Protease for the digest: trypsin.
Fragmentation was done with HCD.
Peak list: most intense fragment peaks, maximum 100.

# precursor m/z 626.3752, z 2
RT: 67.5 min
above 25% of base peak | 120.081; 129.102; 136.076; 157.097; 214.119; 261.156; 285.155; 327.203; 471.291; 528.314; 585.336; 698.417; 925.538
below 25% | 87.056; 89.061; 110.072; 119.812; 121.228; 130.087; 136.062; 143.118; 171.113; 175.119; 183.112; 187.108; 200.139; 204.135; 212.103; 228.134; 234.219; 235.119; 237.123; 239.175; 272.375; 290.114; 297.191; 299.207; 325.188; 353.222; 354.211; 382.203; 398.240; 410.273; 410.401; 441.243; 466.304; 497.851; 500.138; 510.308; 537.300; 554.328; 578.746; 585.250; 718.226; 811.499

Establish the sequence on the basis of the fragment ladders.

Since the precursor at m/z 626.3752 has charge 2+, its neutral mass is 1250.736 Da.

y ladder from the C-terminus, baseline water + proton = 19.018:
y2 204.135: +185.117 = possibly G + K (order not shown)
y3 261.156: +57.021 = G
y5 471.291: +210.135 = possibly L/I + P (order not shown)
y6 528.314: +57.023 = G
y7 585.336: +57.022 = G
y8 698.417: +113.081 = L/I
y9 811.499: +113.082 = L/I
y10 925.538: +114.039 = N
From the final y ion to the whole peptide (MH+): 326.21 = an unread stretch

b series (read from the N-terminus; start 1.007, a proton):
b ion 157.097: +156.090 = possibly R, or G + V (order not shown)
b ion 214.119: +57.022 = G
b ion 327.203: +113.084 = L/I
b ion 441.243: +114.040 = N
b ion 554.328: +113.085 = L/I

Reading, N- to C-terminus: (156.090 Da)GLNLLGG(210.135 Da)G(185.117 Da) (unresolved stretches are given as masses). Each L may be isoleucine.

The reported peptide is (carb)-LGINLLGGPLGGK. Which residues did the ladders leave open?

156.090: (carb)-L, 156.090 by calculation
210.135: PL, 210.137 by calculation
185.117: GK, 185.116 by calculation
Its calculated mass is 1250.735 Da, and the precursor gives 1250.736.

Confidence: 0.99
Assigned peaks: 87.056: N immonium | 129.102: a1 | 130.087: y1-NH3 | 143.118: int(GI-CO) | 157.097: b1 | 171.113: int(GI) | 187.108: y2-NH3 | 200.139: int(IN-CO) | 204.135: y2 | 212.103: int(GGP) | 214.119: b2 | 228.134: int(IN) | 261.156: y3 | 285.155: int(GIN) | 299.207: a3 | 325.188: int(LGGP) | 327.203: b3 | 398.240: int(GINL) | 441.243: b4 | 471.291: y5 | 528.314: y6 | 537.300: b5-NH3 | 554.328: b5 | 585.336: y7 | 698.417: y8 | 811.499: y9 | 925.538: y10